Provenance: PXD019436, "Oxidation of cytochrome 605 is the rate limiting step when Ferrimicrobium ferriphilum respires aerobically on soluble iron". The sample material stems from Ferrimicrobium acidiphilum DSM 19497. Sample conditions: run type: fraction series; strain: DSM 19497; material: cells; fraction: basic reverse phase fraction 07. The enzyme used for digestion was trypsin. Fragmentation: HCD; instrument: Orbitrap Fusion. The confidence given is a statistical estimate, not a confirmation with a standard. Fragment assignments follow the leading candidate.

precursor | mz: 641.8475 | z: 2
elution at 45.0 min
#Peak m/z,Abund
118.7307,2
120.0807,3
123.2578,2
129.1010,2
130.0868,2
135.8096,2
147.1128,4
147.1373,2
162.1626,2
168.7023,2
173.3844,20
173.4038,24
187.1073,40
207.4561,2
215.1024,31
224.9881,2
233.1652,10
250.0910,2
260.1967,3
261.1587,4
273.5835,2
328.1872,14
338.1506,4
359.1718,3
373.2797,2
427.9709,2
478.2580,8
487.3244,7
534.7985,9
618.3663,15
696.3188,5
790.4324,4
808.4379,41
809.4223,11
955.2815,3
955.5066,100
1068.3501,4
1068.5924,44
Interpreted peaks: no ion series assigned
Rank 1: no reliable match
Precursor neutral mass: 1281.680 Da